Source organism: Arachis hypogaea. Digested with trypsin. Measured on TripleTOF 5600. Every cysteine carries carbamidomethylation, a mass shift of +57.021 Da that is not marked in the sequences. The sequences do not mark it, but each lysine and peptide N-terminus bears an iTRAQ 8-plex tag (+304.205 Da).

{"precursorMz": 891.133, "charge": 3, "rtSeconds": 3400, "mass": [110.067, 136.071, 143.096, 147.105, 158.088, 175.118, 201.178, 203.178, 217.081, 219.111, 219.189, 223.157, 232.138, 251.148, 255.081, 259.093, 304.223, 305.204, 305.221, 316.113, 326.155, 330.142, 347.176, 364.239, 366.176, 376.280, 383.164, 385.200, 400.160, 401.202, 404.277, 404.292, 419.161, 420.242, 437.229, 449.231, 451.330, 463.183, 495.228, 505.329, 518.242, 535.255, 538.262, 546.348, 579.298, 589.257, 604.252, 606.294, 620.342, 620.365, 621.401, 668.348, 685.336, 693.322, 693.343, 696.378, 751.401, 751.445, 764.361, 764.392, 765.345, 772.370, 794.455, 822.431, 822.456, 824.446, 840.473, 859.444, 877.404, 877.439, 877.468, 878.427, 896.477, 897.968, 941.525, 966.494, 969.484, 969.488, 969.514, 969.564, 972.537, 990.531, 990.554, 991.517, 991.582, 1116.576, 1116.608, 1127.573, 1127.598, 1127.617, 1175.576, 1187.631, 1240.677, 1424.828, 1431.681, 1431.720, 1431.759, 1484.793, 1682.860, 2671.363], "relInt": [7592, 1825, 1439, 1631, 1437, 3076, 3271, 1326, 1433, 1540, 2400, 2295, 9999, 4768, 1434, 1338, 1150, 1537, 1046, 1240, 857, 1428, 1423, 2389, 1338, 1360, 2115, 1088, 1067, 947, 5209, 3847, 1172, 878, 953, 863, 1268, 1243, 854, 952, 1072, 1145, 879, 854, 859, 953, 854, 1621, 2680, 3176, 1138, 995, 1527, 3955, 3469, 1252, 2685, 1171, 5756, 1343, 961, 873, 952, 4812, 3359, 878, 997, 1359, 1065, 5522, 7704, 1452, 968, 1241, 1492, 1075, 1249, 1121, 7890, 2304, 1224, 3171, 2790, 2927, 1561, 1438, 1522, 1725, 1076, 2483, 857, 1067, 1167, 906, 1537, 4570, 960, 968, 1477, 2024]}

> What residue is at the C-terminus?
R = arginine.

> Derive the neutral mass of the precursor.
The calculation (m/z − 1.00728) × 3 returns 2670.377 Da.

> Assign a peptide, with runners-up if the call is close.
{"VTDMAFFAEDLHLLASASTDGR": "99%"}

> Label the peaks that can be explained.
y1	175.12
y2	232.14
int AED	316.11
y3-NH3	330.14
y3	347.18
int LHL	364.24
a1	376.28
b1	404.28
int TDMA	419.16
int FAED	463.18
int FFAE	495.23
b2	505.33
y5	535.26
y6-NH3	589.26
y6	606.29
b3	620.37
y7	693.32
b4	751.40
y8	764.36
b5	822.43
y9-H2O	859.44
y9	877.44
b13++	897.97
b6	969.51
y10	990.53
b7	1116.58
y11	1127.57
b8	1187.63
y12	1240.68
b10	1431.68
precursor	2671.36

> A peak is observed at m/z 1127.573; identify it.
At m/z 1127.573: y11, corresponding to the last 11 residues (HLLASASTDGR), charge 1+.

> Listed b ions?
b1, b2, b3, b4, b5, b6, b7, b8, b10 and b13.

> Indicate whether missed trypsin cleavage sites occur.
No site was missed.